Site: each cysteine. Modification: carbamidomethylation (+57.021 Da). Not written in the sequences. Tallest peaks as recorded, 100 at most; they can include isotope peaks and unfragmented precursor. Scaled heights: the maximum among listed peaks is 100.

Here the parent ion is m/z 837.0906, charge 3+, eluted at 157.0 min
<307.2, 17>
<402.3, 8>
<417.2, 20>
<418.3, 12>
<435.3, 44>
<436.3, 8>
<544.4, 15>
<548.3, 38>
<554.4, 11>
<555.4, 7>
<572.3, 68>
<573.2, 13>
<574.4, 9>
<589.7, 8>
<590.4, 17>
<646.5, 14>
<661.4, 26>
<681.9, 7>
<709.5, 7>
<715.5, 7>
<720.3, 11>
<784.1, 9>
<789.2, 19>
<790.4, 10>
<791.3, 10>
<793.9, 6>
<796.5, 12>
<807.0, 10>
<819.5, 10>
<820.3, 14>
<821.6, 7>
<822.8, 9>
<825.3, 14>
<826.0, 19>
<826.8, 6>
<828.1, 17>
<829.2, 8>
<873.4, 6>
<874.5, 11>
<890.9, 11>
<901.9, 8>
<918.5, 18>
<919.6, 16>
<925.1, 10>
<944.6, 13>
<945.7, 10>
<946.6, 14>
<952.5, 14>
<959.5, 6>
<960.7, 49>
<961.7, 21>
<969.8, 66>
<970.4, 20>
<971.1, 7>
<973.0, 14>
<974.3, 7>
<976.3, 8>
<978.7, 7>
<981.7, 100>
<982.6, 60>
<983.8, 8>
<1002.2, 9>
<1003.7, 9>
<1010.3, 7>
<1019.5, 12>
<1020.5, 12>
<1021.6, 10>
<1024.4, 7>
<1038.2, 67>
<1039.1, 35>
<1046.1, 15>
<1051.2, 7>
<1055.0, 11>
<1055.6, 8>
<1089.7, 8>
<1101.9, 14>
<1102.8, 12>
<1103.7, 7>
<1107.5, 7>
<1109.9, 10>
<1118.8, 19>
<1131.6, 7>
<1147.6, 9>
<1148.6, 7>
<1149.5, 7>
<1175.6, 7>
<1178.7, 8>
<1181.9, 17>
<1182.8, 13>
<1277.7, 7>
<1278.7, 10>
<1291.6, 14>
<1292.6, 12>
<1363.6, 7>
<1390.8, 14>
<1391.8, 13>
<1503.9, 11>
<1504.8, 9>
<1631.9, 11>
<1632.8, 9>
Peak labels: y2 +CK at 307.2 | y3 +Q at 435.3 | y4 +L at 548.3 | y5 +L at 661.4 | y7 +EQ at 918.5 | y8 +T at 1019.5 | y9 +Q at 1147.6 | y17(2+) at 969.8 | y19(2+) +GI at 1055.0 | y20(2+) +Q at 1118.8 | b3 +CLQ at 402.3 | b5 +GI at 572.3 | b8 +PGF at 873.4 | b9 +A at 944.6 | b10 +Y at 1107.5 | b11 +A at 1178.7 | b11(2+) at 589.7 | b12 +I at 1291.6 | b12(2+) at 646.5 | b13(2+) +A at 681.9 | b15(2+) +QT at 796.5 | b17(2+) +EQ at 925.1 | b18(2+) +L at 981.7 | b19(2+) +L at 1038.2 | y3-18 at 417.2 | y17-18(2+) at 960.7 | b7-17 at 709.5 | b5-18 or b10(2+) at 554.4 | y3 iso1 at 436.3 | b5 iso1 at 573.2 | y9 iso1 at 1148.6 | b12 iso1 at 1292.6
Hits:
* CLQGIPGFAYAIAQTEQLLQCK: 99%
Chemical formula: C111H177N29O33S2
Theoretical neutral mass: 2508.2505 Da
Mass error: -0.2 ppm
Cleavages seen: 15 of 21
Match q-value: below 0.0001
Observed mass: 2508.250 Da
Order not shown by the fragments: C1-L2, G4-I5, P6-F8, E16-Q17, C21-K22

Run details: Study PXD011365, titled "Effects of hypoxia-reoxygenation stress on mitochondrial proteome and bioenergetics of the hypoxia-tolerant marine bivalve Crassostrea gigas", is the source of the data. The sample comes from Magallana gigas. Recorded for this sample: material: gill mitochondria; extract: phosphoprotein-enriched mitochondrial proteins. Protease used: trypsin. Which fragmentation method? CID. The fragment scans are low resolution (about ±0.5 m/z).